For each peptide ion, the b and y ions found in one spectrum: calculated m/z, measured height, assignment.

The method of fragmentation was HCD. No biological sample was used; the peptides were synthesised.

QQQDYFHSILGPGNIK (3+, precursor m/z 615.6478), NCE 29
147.11 / 18 y1; 257.12 / 12 b2; 260.20 / 9 y2; 264.66 / 12 y5²⁺; 293.17 / 5 y6²⁺; 349.71 / 4 y7²⁺
431.26 / 4 y4; 474.20 / 3 b7²⁺; 500.21 / 10 b4; 517.72 / 4 b8²⁺; 518.30 / 32 y10²⁺; 528.31 / 34 y5
585.34 / 100 y6; 591.84 / 16 y11²⁺; 673.37 / 21 y12²⁺; 698.42 / 77 y7; 730.88 / 31 y13²⁺; 794.91 / 29 y14²⁺
811.50 / 20 y8; 849.92 / 2 b15²⁺; 858.94 / 2 y15²⁺; 898.54 / 50 y9; 1035.59 / 12 y10; 1182.66 / 2 y11

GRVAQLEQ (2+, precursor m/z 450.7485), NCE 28
147.08 / 75 y1; 214.13 / 3 b2; 256.65 / 6 b5²⁺; 276.12 / 5 y2; 313.20 / 5 b3; 377.71 / 2 b7²⁺
384.24 / 7 b4; 389.20 / 1 y3; 512.29 / 45 b5; 625.38 / 56 b6; 754.42 / 100 b7

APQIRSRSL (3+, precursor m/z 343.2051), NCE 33
132.10 / 6 y1; 169.10 / 1 b2; 219.13 / 5 y2; 309.69 / 17 y5²⁺; 366.23 / 21 y6²⁺; 375.24 / 3 y3
430.26 / 83 y7²⁺; 462.27 / 18 y4; 478.79 / 100 y8²⁺

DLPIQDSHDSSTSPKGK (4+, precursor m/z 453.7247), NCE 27
147.11 / 5 y1; 204.13 / 4 y2; 229.12 / 14 b2; 326.17 / 1 b3; 377.52 / 7 y11³⁺; 396.22 / 2 y8²⁺
429.28 / 7 y4; 453.73 / 10 y9²⁺; 458.55 / 3 y13³⁺; 496.24 / 7 y14³⁺; 516.31 / 3 y5; 522.26 / 2 y10²⁺
528.59 / 100 y15³⁺; 565.78 / 10 y11²⁺; 617.36 / 3 y6; 623.29 / 10 y12²⁺; 687.32 / 23 y13²⁺; 704.39 / 3 y7
743.86 / 11 y14²⁺; 791.43 / 5 y8; 906.45 / 4 y9

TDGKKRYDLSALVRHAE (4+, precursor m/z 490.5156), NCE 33
148.06 / 74 y1; 217.08 / 24 b2; 219.10 / 22 y2; 306.17 / 5 y5²⁺; 356.16 / 9 y3; 362.71 / 9 y6²⁺
398.23 / 6 y7²⁺; 425.23 / 4 b7²⁺; 441.74 / 8 y8²⁺; 477.26 / 13 y12³⁺; 482.75 / 13 b8²⁺; 498.29 / 9 y9²⁺
512.26 / 26 y4; 519.95 / 21 y13³⁺; 530.29 / 7 b5; 535.30 / 22 b14³⁺; 539.29 / 8 b9²⁺; 562.65 / 9 y14³⁺
580.99 / 31 b15³⁺; 581.66 / 100 y15³⁺; 582.80 / 8 b10²⁺; 604.67 / 22 b16³⁺; 611.33 / 50 y5; 618.32 / 24 b11²⁺
620.00 / 40 y16³⁺; 674.86 / 7 b12²⁺; 724.41 / 20 y6; 779.43 / 10 y13²⁺; 795.45 / 12 y7; 802.45 / 12 b14²⁺
870.98 / 5 b15²⁺; 882.48 / 10 y8

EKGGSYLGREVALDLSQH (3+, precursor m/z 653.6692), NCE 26
156.08 / 47 y1; 258.14 / 4 b2; 284.14 / 4 y2; 315.17 / 3 b3; 371.17 / 7 y3; 484.25 / 13 y4
588.80 / 3 b11²⁺; 599.28 / 9 y5; 612.82 / 12 y11²⁺; 624.32 / 2 b12²⁺; 669.36 / 9 y12²⁺; 680.86 / 2 b13²⁺
712.36 / 7 y6; 738.38 / 11 b14²⁺; 750.89 / 7 y13²⁺; 783.40 / 9 y7; 794.41 / 7 y14²⁺; 794.92 / 7 b15²⁺
822.92 / 11 y15²⁺; 838.44 / 5 b16²⁺; 851.43 / 100 y16²⁺; 902.47 / 7 b17²⁺

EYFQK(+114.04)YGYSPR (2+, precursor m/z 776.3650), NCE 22
175.12 / 2 y1; 272.17 / 37 y2; 293.11 / 20 b2; 359.20 / 64 y3; 440.18 / 7 b3; 492.75 / 3 y7²⁺
522.27 / 16 y4; 556.78 / 19 y8²⁺; 568.24 / 9 b4; 579.29 / 68 y5; 630.31 / 100 y9²⁺; 711.84 / 13 y10²⁺
742.35 / 91 y6; 810.38 / 28 b5; 973.44 / 19 b6; 984.49 / 47 y7; 1030.46 / 6 b7; 1112.55 / 30 y8
1193.53 / 29 b8; 1259.62 / 15 y9; 1280.56 / 15 b9